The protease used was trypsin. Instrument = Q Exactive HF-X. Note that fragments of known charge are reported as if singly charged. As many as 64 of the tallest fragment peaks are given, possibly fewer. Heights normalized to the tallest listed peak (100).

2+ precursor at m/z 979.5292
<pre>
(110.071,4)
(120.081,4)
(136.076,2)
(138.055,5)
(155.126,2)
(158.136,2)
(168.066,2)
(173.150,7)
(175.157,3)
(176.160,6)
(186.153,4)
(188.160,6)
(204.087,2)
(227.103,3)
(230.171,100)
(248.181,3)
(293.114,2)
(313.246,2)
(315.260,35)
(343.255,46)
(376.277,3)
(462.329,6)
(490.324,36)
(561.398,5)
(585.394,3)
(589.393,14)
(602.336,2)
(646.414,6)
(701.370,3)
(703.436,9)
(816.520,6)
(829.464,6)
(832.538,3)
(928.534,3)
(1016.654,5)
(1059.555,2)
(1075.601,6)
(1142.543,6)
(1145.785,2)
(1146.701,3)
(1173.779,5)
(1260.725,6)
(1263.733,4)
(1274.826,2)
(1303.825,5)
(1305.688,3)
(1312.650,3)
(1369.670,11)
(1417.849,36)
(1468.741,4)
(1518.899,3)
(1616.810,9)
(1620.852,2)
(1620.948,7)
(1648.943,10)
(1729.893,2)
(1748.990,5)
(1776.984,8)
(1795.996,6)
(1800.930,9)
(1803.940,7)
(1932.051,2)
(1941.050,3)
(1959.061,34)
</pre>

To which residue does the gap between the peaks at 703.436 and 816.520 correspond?
A gap of 113.084 fits leucine or isoleucine (L/I), residue mass 113.084.

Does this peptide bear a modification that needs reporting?
Yes, it has a TMT 6/10/11-plex tag on the N-terminus and a TMT 6/10/11-plex tag on K7.

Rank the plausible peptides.
#1 (+229.16)-IFVGGIK(+229.16)EDTEEY	secure

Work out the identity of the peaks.
intact tag: 230.171
b1: 343.255
b2: 490.324
b9: 1417.849
a1: 315.260
b3: 589.393
y10: 1369.670
b5: 703.436
b12: 1776.984
a2: 462.329
y7: 1142.543
b4: 646.414
b6: 816.520
a12: 1748.990
a3: 561.398
b7: 1173.779
y11: 1468.741
F immonium: 120.081
b10: 1518.899
y9: 1312.650
internal GGIK(+229.16): 585.394
a7: 1145.785
internal K(+229.16)ED: 602.336
y2-H2O: 293.114
Y immonium: 136.076

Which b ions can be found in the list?
b1, b2, b3, b4, b5, b6, b7, b9, b10 and b12.